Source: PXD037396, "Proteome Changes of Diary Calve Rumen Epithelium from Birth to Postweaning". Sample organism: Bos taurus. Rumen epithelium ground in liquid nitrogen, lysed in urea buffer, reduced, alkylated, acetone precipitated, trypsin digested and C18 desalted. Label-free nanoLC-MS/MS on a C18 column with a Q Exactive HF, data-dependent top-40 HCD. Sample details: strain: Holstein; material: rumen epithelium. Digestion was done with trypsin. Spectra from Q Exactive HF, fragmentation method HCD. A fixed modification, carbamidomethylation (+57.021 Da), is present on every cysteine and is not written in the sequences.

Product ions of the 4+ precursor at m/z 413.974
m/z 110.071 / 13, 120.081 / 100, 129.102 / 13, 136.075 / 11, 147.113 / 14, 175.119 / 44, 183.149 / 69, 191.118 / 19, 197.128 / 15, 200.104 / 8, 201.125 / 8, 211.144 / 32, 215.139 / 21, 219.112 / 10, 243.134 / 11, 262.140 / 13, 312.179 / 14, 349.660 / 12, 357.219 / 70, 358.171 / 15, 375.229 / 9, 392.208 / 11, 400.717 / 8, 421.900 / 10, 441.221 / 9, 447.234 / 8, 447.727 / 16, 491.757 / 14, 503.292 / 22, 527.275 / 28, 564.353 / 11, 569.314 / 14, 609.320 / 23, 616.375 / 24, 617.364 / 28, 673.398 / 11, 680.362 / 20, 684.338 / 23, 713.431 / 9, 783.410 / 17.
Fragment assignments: 175.119 -> y1 +R; 312.179 -> y2 +H; 441.221 -> y3 +E; 569.314 -> y4 +K; 684.338 -> y5 +D; 783.410 -> y6 +V; 392.208 -> y6^2; 491.757 -> y8^2 +AQ; 527.275 -> y9^2 +A; 421.900 -> y11^3 +PI; 243.134 -> b2 +EL; 447.234 -> y7-H2O^2; 447.727 -> y7-NH3^2; 215.139 -> a2; 183.149 -> int(PI-CO); 200.104 -> int(AQ); 211.144 -> int(PI); 110.071 -> immonium H; 120.081 -> immonium F
Proposed peptide: ELFPIAAQVDKEHR (0.99)
Modifications: none
Molecular formula: C74H117N21O22
Bond coverage: 10 of 13
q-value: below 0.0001
Protein's organism: Bos taurus
Precursor neutral mass: 1651.867 Da